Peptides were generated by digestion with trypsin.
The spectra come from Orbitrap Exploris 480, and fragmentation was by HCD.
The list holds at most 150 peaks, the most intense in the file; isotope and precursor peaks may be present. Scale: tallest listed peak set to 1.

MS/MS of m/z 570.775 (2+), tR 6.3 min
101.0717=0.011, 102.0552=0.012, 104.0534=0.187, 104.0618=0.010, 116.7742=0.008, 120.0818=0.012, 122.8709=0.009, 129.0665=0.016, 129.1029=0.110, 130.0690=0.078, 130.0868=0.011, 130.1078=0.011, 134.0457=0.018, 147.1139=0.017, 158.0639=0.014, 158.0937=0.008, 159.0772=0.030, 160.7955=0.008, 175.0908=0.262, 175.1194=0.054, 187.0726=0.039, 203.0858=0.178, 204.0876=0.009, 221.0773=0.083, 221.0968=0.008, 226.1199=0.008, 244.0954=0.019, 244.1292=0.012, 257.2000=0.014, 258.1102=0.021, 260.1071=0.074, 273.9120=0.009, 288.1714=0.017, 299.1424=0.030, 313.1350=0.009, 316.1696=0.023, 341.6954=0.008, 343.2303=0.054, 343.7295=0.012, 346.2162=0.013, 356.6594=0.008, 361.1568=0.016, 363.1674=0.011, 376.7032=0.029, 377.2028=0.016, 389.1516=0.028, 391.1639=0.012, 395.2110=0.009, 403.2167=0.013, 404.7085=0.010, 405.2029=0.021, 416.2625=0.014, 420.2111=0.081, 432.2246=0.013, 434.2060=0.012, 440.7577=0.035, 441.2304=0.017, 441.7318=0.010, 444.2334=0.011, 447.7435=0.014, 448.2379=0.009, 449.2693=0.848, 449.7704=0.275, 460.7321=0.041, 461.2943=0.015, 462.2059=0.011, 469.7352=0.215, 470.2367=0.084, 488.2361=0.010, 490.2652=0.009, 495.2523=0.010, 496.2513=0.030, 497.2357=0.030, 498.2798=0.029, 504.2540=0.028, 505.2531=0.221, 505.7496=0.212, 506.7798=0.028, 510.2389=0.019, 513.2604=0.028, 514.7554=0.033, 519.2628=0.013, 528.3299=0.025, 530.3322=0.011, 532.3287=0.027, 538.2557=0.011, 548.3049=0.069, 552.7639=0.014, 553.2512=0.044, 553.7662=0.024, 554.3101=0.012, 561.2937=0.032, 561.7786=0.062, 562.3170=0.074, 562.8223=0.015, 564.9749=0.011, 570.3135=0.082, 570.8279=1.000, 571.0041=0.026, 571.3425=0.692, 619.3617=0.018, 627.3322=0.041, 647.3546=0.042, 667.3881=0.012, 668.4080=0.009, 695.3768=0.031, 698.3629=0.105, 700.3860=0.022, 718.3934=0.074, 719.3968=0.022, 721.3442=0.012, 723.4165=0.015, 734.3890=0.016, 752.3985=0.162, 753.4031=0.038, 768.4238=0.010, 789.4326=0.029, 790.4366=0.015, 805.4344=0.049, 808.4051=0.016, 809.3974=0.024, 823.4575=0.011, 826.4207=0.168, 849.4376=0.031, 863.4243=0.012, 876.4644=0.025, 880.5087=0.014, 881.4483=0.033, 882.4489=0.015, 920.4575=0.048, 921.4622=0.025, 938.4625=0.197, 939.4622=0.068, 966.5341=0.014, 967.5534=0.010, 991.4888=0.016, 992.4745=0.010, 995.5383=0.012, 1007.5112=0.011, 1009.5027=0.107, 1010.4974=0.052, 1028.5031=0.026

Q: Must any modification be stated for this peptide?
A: None to report.

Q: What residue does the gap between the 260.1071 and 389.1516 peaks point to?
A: Here the gap is 129.0445, a match for glutamate (E) with its residue mass of 129.0426.

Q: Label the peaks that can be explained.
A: y1+ +D = 134.0457, y2+ +S = 221.0773, y4+ +KA = 420.2111, y5+ +K = 548.3049, y6+ +F = 695.3768, y7+ +G = 752.3985, y7++ = 376.7032, y8+ +E = 881.4483, y8++ = 441.2304, y9+ +G = 938.4625, y9++ = 469.7352, y10+ +A = 1009.5027, y10++ = 505.2531, b2+ +MA = 203.0858, b3+ +G = 260.1071, b4+ +E = 389.1516, b7+ +GFK = 721.3442, b8+ +K = 849.4376, b9+ +A = 920.4575, b9++ = 460.7321, b10+ +S = 1007.5112, b10++ = 504.2540, y7-H2O+ = 734.3890, y8-H2O+ = 863.4243, y8-H2O++ = 432.2246, y10-H2O+ = 991.4888, y10-NH3+ = 992.4745, y10-H2O++ = 496.2513, b10-H2O++ = 495.2523, a2+ = 175.0908, a4+ = 361.1568, precursor-H2O++ = 561.7786, int. AG-CO = 101.0717, int. AG = 129.0665, int. AS = 159.0772, int. GE = 187.0726, int. GEG = 244.0954, int. KK = 257.2000, int. AGE = 258.1102, int. GEGF = 391.1639, imm. E = 102.0552, imm. M = 104.0534, imm. F = 120.0818, b2+ iso1 = 204.0876, y7++ iso1 = 377.2028, y8++ iso1 = 441.7318, y9++ iso1 = 470.2367, y7+ iso1 = 753.4031, y8+ iso1 = 882.4489, b9+ iso1 = 921.4622, y9+ iso1 = 939.4622, y10+ iso1 = 1010.4974

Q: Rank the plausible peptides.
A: MAGEGFKKASD, 0.99